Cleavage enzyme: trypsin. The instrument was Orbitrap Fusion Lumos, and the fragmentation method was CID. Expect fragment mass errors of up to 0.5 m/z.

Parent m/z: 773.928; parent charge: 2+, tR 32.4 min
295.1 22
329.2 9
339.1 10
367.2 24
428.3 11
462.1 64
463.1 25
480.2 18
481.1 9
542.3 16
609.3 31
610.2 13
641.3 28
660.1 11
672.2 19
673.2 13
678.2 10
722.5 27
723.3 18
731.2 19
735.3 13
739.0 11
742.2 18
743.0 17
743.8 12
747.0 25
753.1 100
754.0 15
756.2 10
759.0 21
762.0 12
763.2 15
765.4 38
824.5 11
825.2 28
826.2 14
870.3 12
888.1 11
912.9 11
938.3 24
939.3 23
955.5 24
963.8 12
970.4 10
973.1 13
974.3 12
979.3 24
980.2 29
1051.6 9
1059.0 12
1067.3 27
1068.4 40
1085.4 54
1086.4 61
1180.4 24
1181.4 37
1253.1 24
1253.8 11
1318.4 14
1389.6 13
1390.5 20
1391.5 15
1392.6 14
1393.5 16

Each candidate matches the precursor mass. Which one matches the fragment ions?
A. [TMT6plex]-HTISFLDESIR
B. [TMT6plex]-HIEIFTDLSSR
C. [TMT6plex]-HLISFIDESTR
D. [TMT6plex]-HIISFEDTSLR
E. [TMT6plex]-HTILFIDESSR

[TMT6plex]-HIEIFTDLSSR, listed as B. b and y ions that find a matching peak: 2 for A, 12 for B, 4 for C, 4 for D and 2 for E.

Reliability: 0.99
Annotated peaks:
339.1  a1
367.2  b1
462.1  y4
463.1  y4 13C
480.2  b2
609.3  b3
610.2  b3 13C
678.2  y6
722.5  b4
825.2  y7
826.2  y7 13C
938.3  y8
970.4  b6
1067.3  y9
1085.4  b7
1180.4  y10 or b8-18